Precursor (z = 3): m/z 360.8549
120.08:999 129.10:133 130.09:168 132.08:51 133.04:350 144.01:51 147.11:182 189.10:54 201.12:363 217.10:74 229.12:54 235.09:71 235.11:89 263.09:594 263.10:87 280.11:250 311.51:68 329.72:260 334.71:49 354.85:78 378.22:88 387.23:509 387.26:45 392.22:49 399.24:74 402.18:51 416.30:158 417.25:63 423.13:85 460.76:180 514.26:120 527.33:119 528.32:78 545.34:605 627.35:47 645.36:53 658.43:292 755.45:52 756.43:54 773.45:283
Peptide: C[+57.0215]FDLERIK (prob. 0.99)
Molecular formula: C47H77N13O14S
Calculated monoisotopic mass: 1079.5434 Da
Intensity explained: 82%
Backbone bonds with an ion: 6 of 7
Ions assigned: y1 at 147.11 | y3 at 416.30 | y4 at 545.34 | y5 at 658.43 | y5^2 at 329.72 | y6 at 773.45 | y6^2 at 387.23 | y7^2 at 460.76 | b3 at 423.13 | y1-H2O at 129.10 | y1-NH3 at 130.09 | y4-H2O at 527.33 | y4-NH3 at 528.32 | y6-H2O at 755.45 | y6-NH3 at 756.43 | y6-H2O^2 at 378.22 | b6-H2O^2 at 402.18 | a1 at 133.04 | a2 at 280.11 | prec-H2O^3 at 354.85 | int DL-CO at 201.12 | int DL at 229.12 | int FD-CO at 235.11 | int FD at 263.10 | int LER at 399.24 | int DLER at 514.26 | immonium F at 120.08

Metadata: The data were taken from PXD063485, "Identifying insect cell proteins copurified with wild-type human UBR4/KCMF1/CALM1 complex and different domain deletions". The origin of the sample is Trichoplusia ni. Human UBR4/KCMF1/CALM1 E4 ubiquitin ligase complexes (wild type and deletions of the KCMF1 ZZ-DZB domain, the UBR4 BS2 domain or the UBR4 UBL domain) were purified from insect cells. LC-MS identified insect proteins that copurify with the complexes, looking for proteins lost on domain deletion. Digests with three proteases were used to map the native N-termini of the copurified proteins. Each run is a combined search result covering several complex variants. Sample conditions: strain: High Five cells; material: purified recombinant human UBR4/KCMF1/CALM1 complex with copurified insect proteins; extract: HisTrap affinity and size-exclusion purification. Digestion: trypsin. MS instrument: Orbitrap Exploris 480 | fragmentation: HCD.